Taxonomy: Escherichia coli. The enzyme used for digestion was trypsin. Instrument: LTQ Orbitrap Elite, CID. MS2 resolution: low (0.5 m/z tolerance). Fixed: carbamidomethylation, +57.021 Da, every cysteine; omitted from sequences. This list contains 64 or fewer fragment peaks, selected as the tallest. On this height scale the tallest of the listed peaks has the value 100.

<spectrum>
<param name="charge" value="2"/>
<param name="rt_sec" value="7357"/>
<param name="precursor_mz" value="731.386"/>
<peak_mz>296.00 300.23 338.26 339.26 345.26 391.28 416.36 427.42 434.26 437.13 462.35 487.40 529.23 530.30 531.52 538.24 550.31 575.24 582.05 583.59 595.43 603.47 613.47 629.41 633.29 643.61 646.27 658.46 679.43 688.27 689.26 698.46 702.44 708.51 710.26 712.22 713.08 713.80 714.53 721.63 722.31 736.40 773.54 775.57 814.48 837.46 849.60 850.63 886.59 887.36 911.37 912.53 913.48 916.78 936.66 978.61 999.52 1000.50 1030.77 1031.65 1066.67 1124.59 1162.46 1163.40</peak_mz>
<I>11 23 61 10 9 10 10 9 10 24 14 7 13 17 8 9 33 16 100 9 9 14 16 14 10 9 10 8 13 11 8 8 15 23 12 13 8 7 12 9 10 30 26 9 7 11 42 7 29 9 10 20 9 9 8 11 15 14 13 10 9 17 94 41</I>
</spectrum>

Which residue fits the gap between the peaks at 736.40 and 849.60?
Gap of 113.20 observed, consistent with residue mass 113.08 for leucine or isoleucine (L/I).

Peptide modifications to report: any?
No, none.

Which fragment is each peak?
  338.26 y2 +YR
  437.13 y3 +V
  550.31 y4 +L
  679.43 y5 +E
  736.40 y6 +G
  849.60 y7 +L
  978.61 y8 +E
  1162.46 y10 +PS
  582.05 y10²⁺
  300.23 b3 +GLE
  613.47 b6 +PSE
  912.53 b9 +LGE
  1124.59 b11 +LV
  698.46 a7
  722.31 precursor-H2O²⁺
  850.63 y7 iso1
  913.48 b9 iso1
  1163.40 y10 iso1

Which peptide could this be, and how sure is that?
GLEPSELGELVYR 0.99

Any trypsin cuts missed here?
Count: 0.

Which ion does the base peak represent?
The ion observed at m/z 582.05 is y10²⁺. It represents the last 10 residues (PSELGELVYR), charge 2+.